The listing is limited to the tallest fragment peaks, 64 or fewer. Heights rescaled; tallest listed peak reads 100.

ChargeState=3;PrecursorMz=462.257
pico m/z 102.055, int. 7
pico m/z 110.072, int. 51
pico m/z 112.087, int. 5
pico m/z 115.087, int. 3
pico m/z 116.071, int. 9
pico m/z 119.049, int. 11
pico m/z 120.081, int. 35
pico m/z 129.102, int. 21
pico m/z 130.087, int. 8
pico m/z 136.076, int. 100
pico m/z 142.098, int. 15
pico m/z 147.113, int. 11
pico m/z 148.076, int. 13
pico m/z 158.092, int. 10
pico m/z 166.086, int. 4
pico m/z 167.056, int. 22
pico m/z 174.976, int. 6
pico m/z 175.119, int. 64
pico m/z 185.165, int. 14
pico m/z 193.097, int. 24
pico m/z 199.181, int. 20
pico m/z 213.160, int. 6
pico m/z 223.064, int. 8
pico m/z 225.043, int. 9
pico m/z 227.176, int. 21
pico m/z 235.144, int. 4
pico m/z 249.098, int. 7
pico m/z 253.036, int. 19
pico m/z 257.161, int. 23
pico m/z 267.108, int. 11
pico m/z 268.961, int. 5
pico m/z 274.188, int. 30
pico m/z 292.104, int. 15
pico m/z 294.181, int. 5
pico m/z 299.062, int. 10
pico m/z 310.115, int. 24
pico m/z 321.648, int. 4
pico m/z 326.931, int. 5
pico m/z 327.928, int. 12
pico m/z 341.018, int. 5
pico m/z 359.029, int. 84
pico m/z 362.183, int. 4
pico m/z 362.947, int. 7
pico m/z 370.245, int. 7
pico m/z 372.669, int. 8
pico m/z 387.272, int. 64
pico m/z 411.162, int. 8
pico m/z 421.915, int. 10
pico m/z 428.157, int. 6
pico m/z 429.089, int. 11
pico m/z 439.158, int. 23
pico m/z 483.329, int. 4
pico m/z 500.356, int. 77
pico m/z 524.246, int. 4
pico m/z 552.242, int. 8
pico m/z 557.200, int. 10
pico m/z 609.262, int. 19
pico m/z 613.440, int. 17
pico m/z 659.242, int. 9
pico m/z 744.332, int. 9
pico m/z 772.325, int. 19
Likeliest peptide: GDHEIGYLLLVR [firm, 99%]
Mods: none | Chemical formula: C63H101N17O18 | Calculated mass: 1383.7510 Da | Intensity explained: 62% | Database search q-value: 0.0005 | Measured neutral mass: 1383.749 Da | Cleavage: one end was not made by the enzyme | Residues whose order the peaks leave open: G1-H3
Peak annotations:
pico m/z 102.055, int. 7 <immonium E>
pico m/z 110.072, int. 51 <immonium H>
pico m/z 112.087, int. 5 <immonium R-NH3>
pico m/z 115.087, int. 3 <none>
pico m/z 116.071, int. 9 <none>
pico m/z 119.049, int. 11 <none>
pico m/z 120.081, int. 35 <none>
pico m/z 129.102, int. 21 <none>
pico m/z 130.087, int. 8 <none>
pico m/z 136.076, int. 100 <immonium Y>
pico m/z 142.098, int. 15 <none>
pico m/z 147.113, int. 11 <none>
pico m/z 148.076, int. 13 <none>
pico m/z 158.092, int. 10 <y1-NH3>
pico m/z 166.086, int. 4 <none>
pico m/z 167.056, int. 22 <none>
pico m/z 174.976, int. 6 <none>
pico m/z 175.119, int. 64 <y1>
pico m/z 185.165, int. 14 <LV-CO internal>
pico m/z 193.097, int. 24 <none>
pico m/z 199.181, int. 20 <LL-CO internal>
pico m/z 213.160, int. 6 <LV internal>
pico m/z 223.064, int. 8 <none>
pico m/z 225.043, int. 9 <none>
pico m/z 227.176, int. 21 <LL internal>
pico m/z 235.144, int. 4 <none>
pico m/z 249.098, int. 7 <HE-H2O internal>
pico m/z 253.036, int. 19 <none>
pico m/z 257.161, int. 23 <y2-NH3>
pico m/z 267.108, int. 11 <HE internal>
pico m/z 268.961, int. 5 <none>
pico m/z 274.188, int. 30 <y2>
pico m/z 292.104, int. 15 <b3-H2O>
pico m/z 294.181, int. 5 <none>
pico m/z 299.062, int. 10 <none>
pico m/z 310.115, int. 24 <b3>
pico m/z 321.648, int. 4 <none>
pico m/z 326.931, int. 5 <none>
pico m/z 327.928, int. 12 <none>
pico m/z 341.018, int. 5 <none>
pico m/z 359.029, int. 84 <none>
pico m/z 362.183, int. 4 <none>
pico m/z 362.947, int. 7 <none>
pico m/z 370.245, int. 7 <y3-NH3>
pico m/z 372.669, int. 8 <none>
pico m/z 387.272, int. 64 <y3>
pico m/z 411.162, int. 8 <a4>
pico m/z 421.915, int. 10 <none>
pico m/z 428.157, int. 6 <none>
pico m/z 429.089, int. 11 <none>
pico m/z 439.158, int. 23 <b4>
pico m/z 483.329, int. 4 <y4-NH3>
pico m/z 500.356, int. 77 <y4>
pico m/z 524.246, int. 4 <a5>
pico m/z 552.242, int. 8 <b5>
pico m/z 557.200, int. 10 <none>
pico m/z 609.262, int. 19 <b6>
pico m/z 613.440, int. 17 <y5>
pico m/z 659.242, int. 9 <none>
pico m/z 744.332, int. 9 <a7>
pico m/z 772.325, int. 19 <b7>

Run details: The sample derives from Rattus norvegicus. Sample details: method: nanoLC-MS/MS, data-dependent acquisition, label-free. The protease used was trypsin.